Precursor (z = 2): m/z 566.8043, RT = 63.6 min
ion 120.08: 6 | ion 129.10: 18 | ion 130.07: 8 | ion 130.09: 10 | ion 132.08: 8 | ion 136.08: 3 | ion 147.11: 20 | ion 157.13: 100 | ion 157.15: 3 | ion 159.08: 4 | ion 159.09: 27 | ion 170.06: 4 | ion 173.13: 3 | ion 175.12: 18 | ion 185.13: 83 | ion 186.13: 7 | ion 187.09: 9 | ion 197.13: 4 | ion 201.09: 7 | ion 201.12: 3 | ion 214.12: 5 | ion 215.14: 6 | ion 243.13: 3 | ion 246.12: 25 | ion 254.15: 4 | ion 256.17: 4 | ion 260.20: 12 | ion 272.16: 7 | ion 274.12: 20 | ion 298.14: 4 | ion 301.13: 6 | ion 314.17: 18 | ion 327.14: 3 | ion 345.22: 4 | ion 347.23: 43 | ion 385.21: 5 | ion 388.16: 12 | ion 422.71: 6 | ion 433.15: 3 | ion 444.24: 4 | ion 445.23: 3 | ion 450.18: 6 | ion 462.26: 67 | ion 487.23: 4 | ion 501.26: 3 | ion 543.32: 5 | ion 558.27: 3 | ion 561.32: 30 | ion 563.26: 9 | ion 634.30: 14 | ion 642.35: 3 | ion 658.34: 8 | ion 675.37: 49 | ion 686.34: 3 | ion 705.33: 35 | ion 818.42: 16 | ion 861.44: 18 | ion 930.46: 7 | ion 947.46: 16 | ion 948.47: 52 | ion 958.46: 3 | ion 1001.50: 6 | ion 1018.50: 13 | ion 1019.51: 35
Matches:
1) IASWNVN[+0.9840]SLK - almost certain, 99%
Molecular formula: C51H81N13O16
Calculated monoisotopic mass: 1131.5924 Da
Precursor error: +1.4 ppm
Backbone bonds with an ion: 9 of 9
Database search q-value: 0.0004
Protein match: Exodeoxyribonuclease III (Xth) (xthA2, Q1LP51)
Position in protein: 3-12
Fragment assignments: 157.13 -> a2 | 185.13 -> b2 | 462.26 -> y4 | 948.47 -> y8 | 675.37 -> y6 | 347.23 -> y3 | 1019.51 -> y9 | 561.32 -> y5 | 159.09 -> imm(W) | 246.12 -> internal SW-CO | 147.11 -> y1 | 274.12 -> internal SW | 129.10 -> y1-H2O | 861.44 -> y7 | 260.20 -> y2 | 388.16 -> internal SWN | 130.09 -> y1-NH3 | 658.34 -> y6-NH3 | 272.16 -> b3 | 930.46 -> y8-H2O | 422.71 -> y7-NH3^2 | 301.13 -> internal WN | 1001.50 -> y9-H2O | 214.12 -> internal NV | 543.32 -> y5-H2O | 159.08 -> internal AS | 487.23 -> internal SWNV | 444.24 -> y4-H2O | 254.15 -> b3-H2O | 445.23 -> y4-NH3 | 173.13 -> internal SL-CO | 201.12 -> internal SL | 501.26 -> y9-H2O^2

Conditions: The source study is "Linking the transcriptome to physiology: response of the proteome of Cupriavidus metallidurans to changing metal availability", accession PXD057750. Species of origin: Cupriavidus metallidurans CH34. Recorded for this sample: medium: Tris-buffered mineral salt medium with sodium gluconate. The proteins had been digested by trypsin. Fragmentation was carried out by HCD, with Orbitrap Exploris 480 as the instrument.